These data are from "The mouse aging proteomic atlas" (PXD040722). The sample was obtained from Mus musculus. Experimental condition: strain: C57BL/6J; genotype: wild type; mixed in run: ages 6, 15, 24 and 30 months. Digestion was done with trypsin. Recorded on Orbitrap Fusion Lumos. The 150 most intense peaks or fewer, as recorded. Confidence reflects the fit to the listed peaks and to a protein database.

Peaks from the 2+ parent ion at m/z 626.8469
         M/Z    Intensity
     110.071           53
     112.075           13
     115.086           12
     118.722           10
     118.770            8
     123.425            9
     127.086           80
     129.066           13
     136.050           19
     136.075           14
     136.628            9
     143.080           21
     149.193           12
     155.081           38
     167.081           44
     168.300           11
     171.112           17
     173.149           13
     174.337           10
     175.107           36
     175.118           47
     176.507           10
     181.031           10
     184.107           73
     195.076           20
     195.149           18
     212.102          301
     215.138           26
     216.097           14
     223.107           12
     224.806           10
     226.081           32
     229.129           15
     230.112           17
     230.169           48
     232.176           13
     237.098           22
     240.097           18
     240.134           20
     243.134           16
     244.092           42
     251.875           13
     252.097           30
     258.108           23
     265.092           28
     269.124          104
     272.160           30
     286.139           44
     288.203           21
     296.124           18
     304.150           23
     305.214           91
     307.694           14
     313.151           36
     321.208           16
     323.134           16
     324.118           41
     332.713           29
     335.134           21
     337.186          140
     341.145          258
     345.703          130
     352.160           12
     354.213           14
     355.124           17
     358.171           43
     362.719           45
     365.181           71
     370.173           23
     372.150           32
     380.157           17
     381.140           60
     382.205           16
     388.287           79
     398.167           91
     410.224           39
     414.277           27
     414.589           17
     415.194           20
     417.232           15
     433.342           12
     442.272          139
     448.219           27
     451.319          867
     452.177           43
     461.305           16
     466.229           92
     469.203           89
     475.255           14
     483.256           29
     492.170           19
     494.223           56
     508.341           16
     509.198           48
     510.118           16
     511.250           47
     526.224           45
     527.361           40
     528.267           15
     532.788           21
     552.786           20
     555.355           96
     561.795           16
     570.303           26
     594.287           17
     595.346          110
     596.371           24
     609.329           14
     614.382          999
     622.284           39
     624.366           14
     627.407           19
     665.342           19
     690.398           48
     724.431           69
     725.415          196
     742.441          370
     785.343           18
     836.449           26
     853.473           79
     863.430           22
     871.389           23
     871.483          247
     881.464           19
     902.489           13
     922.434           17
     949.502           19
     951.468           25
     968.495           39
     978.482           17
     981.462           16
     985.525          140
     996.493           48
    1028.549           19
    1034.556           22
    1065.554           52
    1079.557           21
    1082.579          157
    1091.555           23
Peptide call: LGPNEQYK(tmtpro) (99%)
Chemical formula: C50[13C]7H90N12[15N]2O17 | Monoisotopic mass: 1251.6784 Da | Bonds covered: 7 of 7 | Source protein: Cytochrome c oxidase subunit NDUFA4 (Ndufa4, Q62425) | Residues the ladder does not order: none
Assigned peaks:
- 614.382: y2
- 451.319: y1
- 742.441: y3
- 212.102: internal-PN
- 341.145: internal-PNE
- 871.483: y4
- 725.415: y3-NH3
- 1082.579: y6
- 985.525: y5
- 269.124: internal-GPN
- 305.214: intact tag
- 398.167: internal-GPNE
- 469.203: internal-PNEQ
- 127.086: internal-GP-CO
- 853.473: y4-H2O
- 184.107: internal-PN-CO
- 365.181: b4-NH3
- 724.431: y3-H2O
- 494.223: b5-NH3
- 1065.554: y6-NH3
- 511.250: b5
- 244.092: internal-NE
- 968.495: y5-NH3
- 622.284: b6-NH3
- 155.081: internal-GP
- 226.081: internal-NE-H2O
- 372.150: internal-NEQ
- 483.256: a5
- 570.303: y7++
- 596.371: y2-H2O
- 258.108: internal-EQ
- 532.788: y6-H2O++
- 240.097: internal-EQ-H2O
- 785.343: b7-NH3
- 171.112: b2
- 230.112: internal-EQ-CO
- 323.134: internal-PNE-H2O
- 561.795: y7-NH3++
- 382.205: b4
- 136.075: immonium Y
- 216.097: internal-NE-CO
- 354.213: a4